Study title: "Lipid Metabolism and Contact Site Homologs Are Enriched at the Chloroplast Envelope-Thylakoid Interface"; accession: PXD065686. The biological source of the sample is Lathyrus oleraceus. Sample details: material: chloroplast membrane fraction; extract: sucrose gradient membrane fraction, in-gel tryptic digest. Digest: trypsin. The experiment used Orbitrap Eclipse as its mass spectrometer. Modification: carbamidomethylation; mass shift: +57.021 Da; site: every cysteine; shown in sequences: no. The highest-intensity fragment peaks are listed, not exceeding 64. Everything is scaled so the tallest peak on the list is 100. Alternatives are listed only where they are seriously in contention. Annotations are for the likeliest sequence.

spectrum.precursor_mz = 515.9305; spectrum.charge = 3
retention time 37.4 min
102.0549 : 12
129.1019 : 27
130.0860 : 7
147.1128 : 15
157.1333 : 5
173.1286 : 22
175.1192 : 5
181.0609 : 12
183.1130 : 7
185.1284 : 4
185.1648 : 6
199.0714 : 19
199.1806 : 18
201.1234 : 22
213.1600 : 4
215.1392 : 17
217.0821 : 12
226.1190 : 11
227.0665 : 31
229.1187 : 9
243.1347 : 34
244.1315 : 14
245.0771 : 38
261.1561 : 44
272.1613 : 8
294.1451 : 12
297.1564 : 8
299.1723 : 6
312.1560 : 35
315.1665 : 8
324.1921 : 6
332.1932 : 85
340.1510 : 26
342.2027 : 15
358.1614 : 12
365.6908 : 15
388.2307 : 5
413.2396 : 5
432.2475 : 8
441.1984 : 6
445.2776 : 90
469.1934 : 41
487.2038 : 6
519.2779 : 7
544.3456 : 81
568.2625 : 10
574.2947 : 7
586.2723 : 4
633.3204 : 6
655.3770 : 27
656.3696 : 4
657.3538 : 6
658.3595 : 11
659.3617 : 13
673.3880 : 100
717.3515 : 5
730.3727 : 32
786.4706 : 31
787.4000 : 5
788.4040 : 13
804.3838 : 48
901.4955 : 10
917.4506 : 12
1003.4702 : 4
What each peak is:
m/z 147.1128: y1
m/z 432.2475: y4
m/z 519.2779: y5
m/z 633.3204: y6
m/z 730.3727: y7
m/z 365.6908: y7²⁺
m/z 1003.4702: y10
m/z 201.1234: b2
m/z 272.1613: b3
m/z 129.1019: y1-H2O
m/z 130.0860: y1-NH3
m/z 183.1130: b2-H2O
m/z 173.1286: a2
m/z 102.0549: imm. E
Sequence: SLALSAGSEPNSPTSK (highly likely, 90%)
Formula: C64H108N18O26; Calculated mass: 1544.7682 Da; Error: +0.9 ppm; Matched intensity: 16%; Backbone bonds with an ion: 8 of 15; Neutral mass: 1544.770 Da; Residues whose order the peaks leave open: S1-L2, L4-A6, G7-E9, P13-S15
Another precursor seems to contribute: EDIEVIANK/2 at m/z 515.77, with b2 245.0771, y2 261.1561, y3 332.1932, b3 358.1614, y4 445.2776, b4 487.2038, y5 544.3456, b5 586.2723, y6 673.3880, y7 786.4706, y8 901.4955